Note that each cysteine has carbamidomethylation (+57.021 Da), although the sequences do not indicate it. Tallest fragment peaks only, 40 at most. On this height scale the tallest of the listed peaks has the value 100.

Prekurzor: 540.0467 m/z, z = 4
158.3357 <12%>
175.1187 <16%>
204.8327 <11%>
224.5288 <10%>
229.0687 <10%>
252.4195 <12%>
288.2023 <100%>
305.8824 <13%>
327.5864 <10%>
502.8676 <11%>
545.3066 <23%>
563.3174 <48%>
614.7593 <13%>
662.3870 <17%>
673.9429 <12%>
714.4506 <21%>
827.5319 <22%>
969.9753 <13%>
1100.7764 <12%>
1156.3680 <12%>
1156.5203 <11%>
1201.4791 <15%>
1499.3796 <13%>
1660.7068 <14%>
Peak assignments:
175.1187,y1 +R
288.2023,y2 +L
714.4506,y6
827.5319,y7 +L
563.3174,b5
662.3870,b6 +V
545.3066,b5-H2O
Candidates: {"KGYTLVSGGTDNHLVLVDLR": "90%"}
Mods: none; Calculated monoisotopic mass: 2156.1590 Da; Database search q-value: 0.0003; Neutral mass: 2156.158 Da

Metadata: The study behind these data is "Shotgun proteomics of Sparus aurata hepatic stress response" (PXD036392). The analysed material came from Sparus aurata. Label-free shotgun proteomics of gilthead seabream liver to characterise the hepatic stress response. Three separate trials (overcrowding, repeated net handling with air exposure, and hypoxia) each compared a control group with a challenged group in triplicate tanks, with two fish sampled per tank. Conditions of this sample: material: liver; trial: overcrowding; time: 54 days. Digestion protease: trypsin. Mass spectrometer: Q Exactive.